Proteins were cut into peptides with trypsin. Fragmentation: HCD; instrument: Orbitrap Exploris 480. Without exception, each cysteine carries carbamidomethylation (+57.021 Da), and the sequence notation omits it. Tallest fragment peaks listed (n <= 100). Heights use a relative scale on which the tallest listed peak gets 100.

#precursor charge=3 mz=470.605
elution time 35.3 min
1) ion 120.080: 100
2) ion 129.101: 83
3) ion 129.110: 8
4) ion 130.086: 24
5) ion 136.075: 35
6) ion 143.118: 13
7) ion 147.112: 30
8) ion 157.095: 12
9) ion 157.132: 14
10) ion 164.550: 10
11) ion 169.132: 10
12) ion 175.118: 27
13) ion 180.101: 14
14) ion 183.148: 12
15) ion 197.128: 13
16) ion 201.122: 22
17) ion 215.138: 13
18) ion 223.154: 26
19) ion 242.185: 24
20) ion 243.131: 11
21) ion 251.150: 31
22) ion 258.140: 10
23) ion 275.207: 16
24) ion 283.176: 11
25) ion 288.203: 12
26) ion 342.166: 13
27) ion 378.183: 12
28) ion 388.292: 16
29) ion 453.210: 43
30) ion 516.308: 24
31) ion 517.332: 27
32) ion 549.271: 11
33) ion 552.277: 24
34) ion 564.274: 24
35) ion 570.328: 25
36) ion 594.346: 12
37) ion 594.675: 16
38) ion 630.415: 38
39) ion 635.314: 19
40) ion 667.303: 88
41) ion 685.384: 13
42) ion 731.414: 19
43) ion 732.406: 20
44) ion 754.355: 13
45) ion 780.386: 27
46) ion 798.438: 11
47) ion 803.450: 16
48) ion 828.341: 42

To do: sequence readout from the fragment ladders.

For the precursor at m/z 470.605 in charge state 3+, the neutral mass is 1408.793 Da.

Reading from the C-terminal end, the y series starts at water plus a proton (19.018):
y1 147.112: +128.094 = K
y2 275.207: +128.095 = K
y3 388.292: +113.085 = L/I
y4 517.332: +129.040 = E
y5 630.415: +113.083 = L/I
From: last y ion; to: whole peptide (MH+); difference: 779.39 = residues left unassigned

b series | from N-terminus | start H+ (1.007):
b2 251.150: +250.143 = a gap that could be H + L/I
b4 453.210: +202.060 = a gap that could be A + M, or D + S
b5 552.277: +99.067 = V
b6 667.303: +115.026 = D
b7 780.386: +113.083 = L/I

So far the sequence reads (250.143 Da)(202.060 Da)VDLLELKK, with masses in place of the unread parts. I and L are not distinguished.

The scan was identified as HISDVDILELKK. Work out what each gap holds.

250.143 = HI (calculated 250.143)
202.060 = SD (calculated 202.059)
The peptide's calculated mass is 1408.793 Da.

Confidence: secure, 99%
Fragment annotation:
y(1)-18 129.10
y(1)-17 130.09
y(1) 147.11
a(2) 223.15
b(2) 251.15
y(2) 275.21
y(3) 388.29
b(4) 453.21
y(4) 517.33
b(5) 552.28
y(5) 630.42
b(6) 667.30
b(7) 780.39